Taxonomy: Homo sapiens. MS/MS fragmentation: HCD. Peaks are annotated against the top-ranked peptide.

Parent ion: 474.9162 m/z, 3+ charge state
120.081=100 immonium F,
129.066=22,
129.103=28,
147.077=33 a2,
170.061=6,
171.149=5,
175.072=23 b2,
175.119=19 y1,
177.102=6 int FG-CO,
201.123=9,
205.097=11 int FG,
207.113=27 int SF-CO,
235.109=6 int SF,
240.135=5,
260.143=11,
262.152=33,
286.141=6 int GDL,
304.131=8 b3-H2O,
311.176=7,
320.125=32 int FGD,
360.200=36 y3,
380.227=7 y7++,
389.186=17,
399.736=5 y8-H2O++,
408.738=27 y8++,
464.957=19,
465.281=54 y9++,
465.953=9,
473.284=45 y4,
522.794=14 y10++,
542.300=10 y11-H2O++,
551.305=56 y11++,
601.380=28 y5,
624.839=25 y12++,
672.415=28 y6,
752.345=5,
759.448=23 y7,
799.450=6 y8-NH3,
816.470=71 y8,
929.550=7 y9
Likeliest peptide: SSFGDLGSAKLGQR - very high, 99%
PTMs: none
Molecular formula: C60H99N19O21
Bonds covered: 11 of 13
Species: Homo sapiens
Neutral mass: 1421.727 Da
Residues whose order the peaks leave open: G12-Q13